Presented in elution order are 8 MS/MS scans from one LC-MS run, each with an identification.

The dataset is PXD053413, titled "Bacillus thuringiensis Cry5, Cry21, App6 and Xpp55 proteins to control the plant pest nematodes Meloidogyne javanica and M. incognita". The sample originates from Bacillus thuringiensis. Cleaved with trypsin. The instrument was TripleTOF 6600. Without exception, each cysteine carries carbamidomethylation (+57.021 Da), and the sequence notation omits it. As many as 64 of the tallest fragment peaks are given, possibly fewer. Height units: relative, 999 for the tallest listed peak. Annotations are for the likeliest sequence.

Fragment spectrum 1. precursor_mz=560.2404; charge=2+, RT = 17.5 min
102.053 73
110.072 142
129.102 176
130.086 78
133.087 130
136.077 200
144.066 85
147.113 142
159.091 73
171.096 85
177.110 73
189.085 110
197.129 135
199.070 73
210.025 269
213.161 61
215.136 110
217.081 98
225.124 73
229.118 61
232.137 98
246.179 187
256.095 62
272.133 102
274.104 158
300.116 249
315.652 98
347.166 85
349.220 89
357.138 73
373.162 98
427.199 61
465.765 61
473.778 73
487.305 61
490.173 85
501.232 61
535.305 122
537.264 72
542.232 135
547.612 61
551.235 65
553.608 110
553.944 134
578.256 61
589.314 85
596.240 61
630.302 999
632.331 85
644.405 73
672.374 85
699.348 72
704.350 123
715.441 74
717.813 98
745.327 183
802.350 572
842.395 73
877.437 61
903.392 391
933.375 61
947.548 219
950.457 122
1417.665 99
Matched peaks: 232.14 = y2+; 347.17 = y3+; 630.30 = y5+; 315.65 = y5++; 745.33 = y6+; 373.16 = y6++; 802.35 = y7+; 903.39 = y8+; 217.08 = b2+; 490.17 = b5+; 199.07 = b2-H2O+; 300.12 = b3-H2O+; 357.14 = b4-H2O+; 189.09 = a2+; 551.24 = parent-H2O++; 274.10 = internal-TGD; 159.09 = immonium W
Call: DTTGDPWDGR - very strong
Precursor error: +3.0 ppm | Explained intensity: 43% | Cleavages seen: 6 of 9

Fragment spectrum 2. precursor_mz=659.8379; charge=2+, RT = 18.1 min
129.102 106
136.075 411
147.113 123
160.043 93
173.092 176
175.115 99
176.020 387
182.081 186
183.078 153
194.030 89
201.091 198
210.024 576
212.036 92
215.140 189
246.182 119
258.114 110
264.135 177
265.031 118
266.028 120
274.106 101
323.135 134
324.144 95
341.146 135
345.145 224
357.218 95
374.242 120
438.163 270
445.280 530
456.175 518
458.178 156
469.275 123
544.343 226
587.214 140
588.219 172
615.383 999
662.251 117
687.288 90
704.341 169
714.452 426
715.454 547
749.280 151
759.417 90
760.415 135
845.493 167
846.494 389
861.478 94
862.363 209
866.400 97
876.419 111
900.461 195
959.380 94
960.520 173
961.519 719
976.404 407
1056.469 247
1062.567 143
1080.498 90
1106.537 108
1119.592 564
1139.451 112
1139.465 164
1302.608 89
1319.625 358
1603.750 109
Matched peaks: 147.11 = y1+; 246.18 = y2+; 374.24 = y3+; 445.28 = y4+; 544.34 = y5+; 615.38 = y6+; 714.45 = y7+; 845.49 = y8+; 960.52 = y9+; 201.09 = b2+; 129.10 = y1-H2O+; 357.22 = y3-NH3+; 183.08 = b2-H2O+; 341.15 = b4-H2O+; 456.18 = b5-H2O+; 587.21 = b6-H2O+; 1056.47 = b11-NH3+; 173.09 = a2+; 274.11 = internal-GTD
Call: EAGTDMVAVAQVK - very strong
Precursor error: +1.1 ppm | Explained intensity: 34% | Cleavages seen: 10 of 12

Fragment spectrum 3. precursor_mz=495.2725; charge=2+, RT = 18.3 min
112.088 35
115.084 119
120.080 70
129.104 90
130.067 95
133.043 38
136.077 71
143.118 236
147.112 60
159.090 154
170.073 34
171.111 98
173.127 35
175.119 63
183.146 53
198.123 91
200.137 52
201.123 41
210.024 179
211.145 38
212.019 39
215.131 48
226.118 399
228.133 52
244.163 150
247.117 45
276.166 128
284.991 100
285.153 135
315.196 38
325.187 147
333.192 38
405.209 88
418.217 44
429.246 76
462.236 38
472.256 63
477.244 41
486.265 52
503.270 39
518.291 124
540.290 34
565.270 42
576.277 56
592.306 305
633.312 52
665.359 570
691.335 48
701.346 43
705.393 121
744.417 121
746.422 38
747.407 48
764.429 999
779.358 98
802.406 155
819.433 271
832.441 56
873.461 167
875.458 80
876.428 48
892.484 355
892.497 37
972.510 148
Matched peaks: 147.11 = y1+; 244.16 = y2+; 429.25 = y4+; 592.31 = y5+; 705.39 = y6+; 819.43 = y7+; 171.11 = b2+; 285.15 = b3+; 802.41 = y7-NH3+; 143.12 = a2+; 486.27 = parent-H2O++; 462.24 = internal-LYNA; 136.08 = immonium Y
Call: GLNLYNAPK - very strong
Precursor error: -3.8 ppm | Explained intensity: 24% | Cleavages seen: 6 of 8

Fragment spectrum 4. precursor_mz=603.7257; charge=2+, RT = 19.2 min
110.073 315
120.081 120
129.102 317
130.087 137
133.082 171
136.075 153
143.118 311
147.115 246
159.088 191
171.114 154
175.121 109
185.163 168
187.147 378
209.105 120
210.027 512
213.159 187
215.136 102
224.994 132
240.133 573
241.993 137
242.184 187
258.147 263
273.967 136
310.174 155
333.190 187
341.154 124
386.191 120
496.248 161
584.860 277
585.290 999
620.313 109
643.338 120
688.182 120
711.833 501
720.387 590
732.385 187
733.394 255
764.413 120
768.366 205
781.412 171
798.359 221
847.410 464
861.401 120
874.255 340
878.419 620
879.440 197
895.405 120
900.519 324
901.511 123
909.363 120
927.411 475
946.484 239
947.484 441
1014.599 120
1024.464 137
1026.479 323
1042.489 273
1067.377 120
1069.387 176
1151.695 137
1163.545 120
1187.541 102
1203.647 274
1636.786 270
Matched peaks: 147.12 = y1+; 333.19 = y2+; 909.36 = y6+; 1069.39 = y7+; 688.18 = b5+; 874.26 = b6+; 129.10 = y1-H2O+; 130.09 = y1-NH3+; 110.07 = immonium H
Call: HCCDDWWK - strong
Precursor error: -1.2 ppm | Explained intensity: 13% | Cleavages seen: 5 of 7

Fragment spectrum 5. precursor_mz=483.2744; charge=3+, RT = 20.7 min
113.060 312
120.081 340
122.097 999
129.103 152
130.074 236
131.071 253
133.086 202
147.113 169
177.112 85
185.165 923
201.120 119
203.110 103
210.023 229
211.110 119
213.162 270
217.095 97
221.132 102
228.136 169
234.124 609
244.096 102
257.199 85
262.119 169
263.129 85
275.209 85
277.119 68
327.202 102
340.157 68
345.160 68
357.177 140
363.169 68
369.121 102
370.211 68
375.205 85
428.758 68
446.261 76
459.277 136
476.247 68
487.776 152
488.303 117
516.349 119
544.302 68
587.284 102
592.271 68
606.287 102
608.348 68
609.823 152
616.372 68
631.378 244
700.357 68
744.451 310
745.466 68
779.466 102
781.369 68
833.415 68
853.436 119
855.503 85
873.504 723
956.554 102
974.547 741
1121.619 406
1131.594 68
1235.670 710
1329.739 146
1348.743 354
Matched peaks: 147.11 = y1+; 275.21 = y2+; 516.35 = y4+; 631.38 = y5+; 744.45 = y6+; 873.50 = y7+; 974.55 = y8+; 487.78 = y8++; 1121.62 = y9+; 1235.67 = y10+; 1348.74 = y11+; 213.16 = b2+; 327.20 = b3+; 129.10 = y1-H2O+; 257.20 = y2-H2O+; 855.50 = y7-H2O+; 956.55 = y8-H2O+; 609.82 = y10-NH3++; 185.17 = a2+; 228.14 = internal-LN; 234.12 = internal-NF-CO; 262.12 = internal-NF; 357.18 = internal-IDQ; 363.17 = internal-NFT; 375.21 = internal-LNF; 476.25 = internal-LNFT; 120.08 = immonium F
Call: VLNFTEIDQIKK - very strong
Precursor error: -4.7 ppm | Explained intensity: 60% | Cleavages seen: 10 of 11

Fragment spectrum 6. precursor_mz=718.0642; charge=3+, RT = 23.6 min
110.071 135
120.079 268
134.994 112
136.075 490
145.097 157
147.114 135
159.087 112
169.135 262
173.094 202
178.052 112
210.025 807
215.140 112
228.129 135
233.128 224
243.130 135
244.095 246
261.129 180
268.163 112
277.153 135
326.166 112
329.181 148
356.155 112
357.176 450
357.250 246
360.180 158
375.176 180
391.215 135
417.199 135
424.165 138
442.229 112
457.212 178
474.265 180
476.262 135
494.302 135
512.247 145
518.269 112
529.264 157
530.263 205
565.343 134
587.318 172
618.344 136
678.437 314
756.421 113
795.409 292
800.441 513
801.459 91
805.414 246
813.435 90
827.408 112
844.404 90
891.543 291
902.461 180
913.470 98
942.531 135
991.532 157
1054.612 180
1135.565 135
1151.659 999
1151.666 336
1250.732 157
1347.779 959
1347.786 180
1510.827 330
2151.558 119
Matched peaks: 147.11 = y1+; 357.25 = y3+; 494.30 = y4+; 565.34 = y5+; 678.44 = y6+; 891.54 = y8+; 1054.61 = y9+; 1151.66 = y10+; 1250.73 = y11+; 1347.78 = y12+; 1510.83 = y13+; 173.09 = b2+; 529.26 = b5+; 805.41 = b7+; 902.46 = b8+; 268.16 = b3-H2O+; 145.10 = a2+; 215.14 = internal-TI; 244.10 = internal-NE; 277.15 = internal-LY; 329.18 = internal-TIN; 357.18 = internal-INE; 587.32 = internal-PYNVL; 110.07 = immonium H; 136.08 = immonium Y
Call: ATINELYPVPYNVLAHPIK - very strong
Precursor error: -1.0 ppm | Explained intensity: 49% | Cleavages seen: 13 of 18

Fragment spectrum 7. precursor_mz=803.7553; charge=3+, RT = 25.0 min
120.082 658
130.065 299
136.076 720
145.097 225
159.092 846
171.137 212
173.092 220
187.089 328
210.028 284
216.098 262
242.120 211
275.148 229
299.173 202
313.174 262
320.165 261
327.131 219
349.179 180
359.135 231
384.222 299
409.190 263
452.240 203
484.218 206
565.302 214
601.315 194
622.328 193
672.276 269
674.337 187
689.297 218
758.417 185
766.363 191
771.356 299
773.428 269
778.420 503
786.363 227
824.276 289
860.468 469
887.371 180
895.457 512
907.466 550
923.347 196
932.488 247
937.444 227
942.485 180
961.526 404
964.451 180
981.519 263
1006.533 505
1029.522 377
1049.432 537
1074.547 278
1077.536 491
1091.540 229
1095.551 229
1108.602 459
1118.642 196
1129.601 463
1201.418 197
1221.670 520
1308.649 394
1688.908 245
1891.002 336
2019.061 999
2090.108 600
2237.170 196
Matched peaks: 1688.91 = y14+; 1891.00 = y16+; 981.52 = y17++; 2019.06 = y18+; 2090.11 = y19+; 2237.17 = y20+; 173.09 = b2+; 320.17 = b3+; 145.10 = a2+; 120.08 = immonium F; 136.08 = immonium Y
Call: TAFAGATTGQQLLYALDEQVRR - strong
Precursor error: -0.3 ppm | Explained intensity: 23% | Cleavages seen: 6 of 21

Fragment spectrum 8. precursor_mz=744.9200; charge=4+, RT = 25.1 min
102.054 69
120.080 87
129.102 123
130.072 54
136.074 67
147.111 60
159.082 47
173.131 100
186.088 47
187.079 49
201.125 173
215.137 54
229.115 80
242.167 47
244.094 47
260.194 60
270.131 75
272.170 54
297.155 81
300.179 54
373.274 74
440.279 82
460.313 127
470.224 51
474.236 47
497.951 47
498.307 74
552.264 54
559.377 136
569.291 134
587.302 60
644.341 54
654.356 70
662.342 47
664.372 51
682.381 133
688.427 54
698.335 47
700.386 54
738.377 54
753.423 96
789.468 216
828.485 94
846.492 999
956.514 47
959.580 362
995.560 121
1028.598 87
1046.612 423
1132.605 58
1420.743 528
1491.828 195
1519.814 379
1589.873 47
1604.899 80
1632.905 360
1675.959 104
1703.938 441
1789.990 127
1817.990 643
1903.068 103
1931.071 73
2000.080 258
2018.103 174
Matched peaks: 147.11 = y1+; 260.19 = y2+; 373.27 = y3+; 460.31 = y4+; 559.38 = y5+; 688.43 = y6+; 789.47 = y7+; 846.49 = y8+; 959.58 = y9+; 1046.61 = y10+; 229.12 = b2+; 498.31 = b4+; 1420.74 = b12+; 1519.81 = b13+; 1632.91 = b14+; 1703.94 = b15+; 1817.99 = b16+; 1931.07 = b17+; 2018.10 = b18+; 129.10 = y1-H2O+; 828.49 = y8-H2O+; 1028.60 = y10-H2O+; 664.37 = y13-NH3++; 956.51 = y18-H2O++; 2000.08 = b18-H2O+; 201.13 = a2+; 1491.83 = a13+; 1604.90 = a14+; 1789.99 = a16+; 1903.07 = a17+; 186.09 = internal-AN; 102.05 = immonium E
Call: VEIRPQRPAVCNVLANLSIGTEVSLLK - very strong
Precursor error: -2.7 ppm | Explained intensity: 76% | Cleavages seen: 17 of 26